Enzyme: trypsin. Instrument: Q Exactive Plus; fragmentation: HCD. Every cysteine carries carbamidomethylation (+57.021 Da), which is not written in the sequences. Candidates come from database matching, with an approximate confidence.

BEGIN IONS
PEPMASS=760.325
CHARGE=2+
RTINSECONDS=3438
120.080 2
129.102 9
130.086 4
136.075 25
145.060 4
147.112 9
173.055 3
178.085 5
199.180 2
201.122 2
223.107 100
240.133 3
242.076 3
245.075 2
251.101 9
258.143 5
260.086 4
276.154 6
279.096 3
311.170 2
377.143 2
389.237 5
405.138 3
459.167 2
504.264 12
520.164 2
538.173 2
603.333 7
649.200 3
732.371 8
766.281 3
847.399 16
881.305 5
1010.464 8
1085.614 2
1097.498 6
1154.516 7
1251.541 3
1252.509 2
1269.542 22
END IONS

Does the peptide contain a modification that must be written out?
Yes: deamidation on Q8.

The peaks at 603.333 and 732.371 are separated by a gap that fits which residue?
The gap comes to 129.038. The residue that fits is glutamine (Q) with deamidation, residue mass 129.043.

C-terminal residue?
K, that is, lysine.

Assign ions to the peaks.
- 147.11: y1
- 276.15: y2
- 389.24: y3
- 504.26: y4
- 603.33: y5
- 732.37: y6
- 847.40: y7
- 1010.46: y8
- 1097.50: y9
- 1154.52: y10
- 1269.54: y11
- 251.10: b2
- 129.10: y1-H2O
- 130.09: y1-NH3
- 258.14: y2-H2O
- 1251.54: y11-H2O
- 1252.51: y11-NH3
- 405.14: b4-H2O
- 223.11: a2
- 145.06: int(GS)
- 173.06: int(DG)
- 242.08: int(DGS-H2O)
- 245.08: int(DQ[Deamidated])
- 260.09: int(DGS)
- 279.10: int(YD)
- 459.17: int(DQ[Deamidated]VD)
- 136.08: immonium Y

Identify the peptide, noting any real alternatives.
SYDGSYDQ[Deamidated]VDIEK
Assignment confidence: 0.99
Runners-up: -

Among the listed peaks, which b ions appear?
b2.

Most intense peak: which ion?
The peak at m/z 223.107 belongs to a2, i.e. the first 2 residues (SY), charge 1+, minus CO.

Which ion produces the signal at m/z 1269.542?
At m/z 1269.542: y11, corresponding to the last 11 residues (DGSYDQVDIEK), charge 1+.